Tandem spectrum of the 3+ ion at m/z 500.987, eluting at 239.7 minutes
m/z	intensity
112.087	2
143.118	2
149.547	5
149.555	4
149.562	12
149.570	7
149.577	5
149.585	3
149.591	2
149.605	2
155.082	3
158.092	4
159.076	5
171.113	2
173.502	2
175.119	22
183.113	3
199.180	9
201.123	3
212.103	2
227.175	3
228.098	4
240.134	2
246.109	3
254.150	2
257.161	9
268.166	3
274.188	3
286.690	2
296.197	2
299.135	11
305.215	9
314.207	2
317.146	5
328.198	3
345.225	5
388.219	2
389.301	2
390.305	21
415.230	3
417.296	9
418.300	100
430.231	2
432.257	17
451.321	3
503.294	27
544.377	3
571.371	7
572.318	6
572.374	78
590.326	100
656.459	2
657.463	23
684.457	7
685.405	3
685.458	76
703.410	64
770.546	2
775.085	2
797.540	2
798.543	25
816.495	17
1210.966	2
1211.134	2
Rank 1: [TMTpro]-IPGIIISASAVR [99%]
Modifications: a TMTpro tag on the N-terminus | Molecular formula: C62[13C]7H122N16[15N]2O18 | Monoisotopic mass: 1499.9360 Da | Order not fixed by the main ion series: P2-G3
Identified fragments: 590.326 [y_6], 418.300 [b_1], 572.374 [b_3], 685.458 [b_4], 703.410 [y_7], 503.294 [y_5], 798.543 [b_5], 657.463 [a_4], 175.119 [y_1], 390.305 [a_1], 816.495 [y_8], 432.257 [y_4], 199.180 [int(II-CO)], 257.161 [y_2-NH3], 305.215 [cleaved tag], 572.318 [y_6-H2O], 345.225 [y_3], 159.076 [int(SA)], 317.146 [int(SASA)], 228.098 [int(SAS-H2O)], 158.092 [y_1-NH3], 685.405 [y_7-H2O], 201.123 [int(IS)], 415.230 [y_4-NH3], 246.109 [int(SAS)], 268.166 [int(PGI)], 328.198 [y_3-NH3], 227.175 [int(II)], 155.082 [int(PG)], 274.188 [y_2], 544.377 [a_3], 183.113 [int(IS-H2O)], 296.197 [int(IIS-H2O)], 171.113 [int(GI)], 143.118 [int(GI-CO)], 770.546 [a_5], 112.087 [imm R-NH3], 314.207 [int(IIS)]

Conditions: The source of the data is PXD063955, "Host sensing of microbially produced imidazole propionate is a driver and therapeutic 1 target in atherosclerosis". The sample analysed here came from Mus musculus. Enzyme used for proteolysis: trypsin. The mass spectrometer used was Orbitrap Fusion, with HCD as the fragmentation method.